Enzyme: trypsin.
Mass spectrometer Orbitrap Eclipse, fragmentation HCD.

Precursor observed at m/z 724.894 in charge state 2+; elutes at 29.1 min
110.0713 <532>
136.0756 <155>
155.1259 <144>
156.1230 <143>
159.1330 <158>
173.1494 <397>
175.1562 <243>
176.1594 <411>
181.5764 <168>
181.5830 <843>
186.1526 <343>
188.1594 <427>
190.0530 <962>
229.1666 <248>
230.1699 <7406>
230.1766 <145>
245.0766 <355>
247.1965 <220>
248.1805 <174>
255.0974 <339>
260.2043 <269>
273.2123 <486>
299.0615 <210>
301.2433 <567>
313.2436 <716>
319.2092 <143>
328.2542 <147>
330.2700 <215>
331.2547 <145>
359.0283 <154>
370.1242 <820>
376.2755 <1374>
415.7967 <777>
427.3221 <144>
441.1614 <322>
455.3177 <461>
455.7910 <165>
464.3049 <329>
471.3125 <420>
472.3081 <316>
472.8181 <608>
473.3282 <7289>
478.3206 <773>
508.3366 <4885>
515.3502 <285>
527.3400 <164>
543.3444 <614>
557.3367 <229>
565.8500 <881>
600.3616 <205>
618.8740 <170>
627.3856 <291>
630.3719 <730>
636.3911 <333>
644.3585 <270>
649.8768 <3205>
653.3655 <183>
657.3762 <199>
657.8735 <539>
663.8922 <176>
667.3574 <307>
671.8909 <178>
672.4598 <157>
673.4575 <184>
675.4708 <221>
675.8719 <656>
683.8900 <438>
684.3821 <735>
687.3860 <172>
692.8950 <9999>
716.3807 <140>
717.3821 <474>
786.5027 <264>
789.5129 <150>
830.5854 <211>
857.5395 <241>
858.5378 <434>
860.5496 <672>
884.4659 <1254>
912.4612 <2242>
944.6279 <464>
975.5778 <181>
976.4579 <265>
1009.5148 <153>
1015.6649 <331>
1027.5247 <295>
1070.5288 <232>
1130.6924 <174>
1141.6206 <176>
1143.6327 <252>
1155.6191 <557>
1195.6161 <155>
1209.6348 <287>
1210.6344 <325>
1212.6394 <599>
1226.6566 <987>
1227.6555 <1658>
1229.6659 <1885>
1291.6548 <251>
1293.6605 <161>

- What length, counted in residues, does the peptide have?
  Length: 8 residues.

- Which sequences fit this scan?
  [Acetyl]-M[Oxidation]EDANK[TMT6plex]PK[TMT6plex], probability 99%

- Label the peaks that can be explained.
  b1+ 190.0530 | tag ion 230.1699 | b2-CH4SO+ 255.0974 | b3-CH4SO+ 370.1242 | y1+ 376.2755 | b4-CH4SO+ 441.1614 | y2-H2O+ 455.3177 | y4-NH3++ 464.3049 | y4++ 472.8181 | y2+ 473.3282 | y5++ 508.3366 | ANK[TMT6plex] internal 543.3444 | y6-NH3++ 557.3367 | y6++ 565.8500 | y7++ 630.3719 | parent-CH4SO++ 692.8950 | parent-NH3++ 716.3807 | y3+ 830.5854 | b6-CH4SO+ 912.4612 | y4+ 944.6279 | b6+ 976.4579 | b7-CH4SO+ 1009.5148 | y5+ 1015.6649 | y6+ 1130.6924

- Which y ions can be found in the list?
  y1, y2, y3, y4, y5, y6 and y7.

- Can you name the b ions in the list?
  b1 and b6.